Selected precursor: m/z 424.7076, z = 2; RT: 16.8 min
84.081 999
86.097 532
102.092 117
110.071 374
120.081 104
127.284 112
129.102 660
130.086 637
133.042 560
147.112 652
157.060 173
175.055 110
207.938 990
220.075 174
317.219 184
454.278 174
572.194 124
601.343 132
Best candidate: C[+57.0215]SFHGIK
Probability correct: 99%
Matched intensity: 76%
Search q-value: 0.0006
Observed mass: 847.401 Da
Peak labels:
m/z 84.081: imm K-NH3
m/z 129.102: y1-H2O+
m/z 147.112: y1+
m/z 130.086: y1-NH3+
m/z 133.042: a1+
m/z 86.097: imm L/I
m/z 110.071: imm H
m/z 317.219: y3+
m/z 220.075: a2+
m/z 454.278: y4+
m/z 601.343: y5+
m/z 120.081: imm F

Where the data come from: The sample originates from Hemiscolopendra marginata. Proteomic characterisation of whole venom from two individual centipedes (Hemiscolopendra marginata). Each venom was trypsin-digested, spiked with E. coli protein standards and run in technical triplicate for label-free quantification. Whole venom (5 ug) trypsin-digested (ProteoExtract kit), spiked with three E. coli standard proteins; nanoLC (Acclaim PepMap C18, 60 min gradient) on Q Exactive HF, data-dependent top-20 HCD, label-free. The digestion used trypsin.